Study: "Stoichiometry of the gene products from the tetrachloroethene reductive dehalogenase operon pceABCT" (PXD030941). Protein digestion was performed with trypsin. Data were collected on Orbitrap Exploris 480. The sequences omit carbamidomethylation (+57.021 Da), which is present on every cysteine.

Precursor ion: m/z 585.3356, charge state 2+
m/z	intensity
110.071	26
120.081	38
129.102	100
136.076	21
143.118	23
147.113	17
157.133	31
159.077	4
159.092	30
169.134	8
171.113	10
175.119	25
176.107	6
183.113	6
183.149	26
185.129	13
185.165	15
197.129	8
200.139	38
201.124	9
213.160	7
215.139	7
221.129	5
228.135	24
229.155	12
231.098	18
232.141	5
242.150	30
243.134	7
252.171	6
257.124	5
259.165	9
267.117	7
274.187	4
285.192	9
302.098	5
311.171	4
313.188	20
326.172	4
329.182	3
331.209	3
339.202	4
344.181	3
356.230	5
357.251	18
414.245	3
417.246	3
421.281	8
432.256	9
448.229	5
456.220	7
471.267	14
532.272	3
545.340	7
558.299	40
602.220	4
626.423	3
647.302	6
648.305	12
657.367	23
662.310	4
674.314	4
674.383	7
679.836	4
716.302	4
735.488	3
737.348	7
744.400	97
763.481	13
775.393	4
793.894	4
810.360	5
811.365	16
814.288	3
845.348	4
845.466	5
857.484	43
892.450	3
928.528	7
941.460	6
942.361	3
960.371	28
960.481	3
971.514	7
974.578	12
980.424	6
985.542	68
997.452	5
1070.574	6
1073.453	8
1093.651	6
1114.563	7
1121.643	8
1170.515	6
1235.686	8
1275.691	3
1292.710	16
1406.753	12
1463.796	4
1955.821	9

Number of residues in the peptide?
The peptide is 13 residues long.

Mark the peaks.
y1 175.119; y4 414.245; y5 471.267; y6 558.299; y7 657.367; y8 744.400; y9 857.484; y10 928.528; y11 985.542; b2 185.129; b3 242.150; b4 313.188; a2 157.133; a4 285.192; internal GAIS 329.182

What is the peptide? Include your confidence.
1. AIGAISVSGPAAR | 99%

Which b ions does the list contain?
b2, b3 and b4.

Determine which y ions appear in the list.
y1, y4, y5, y6, y7, y8, y9, y10 and y11.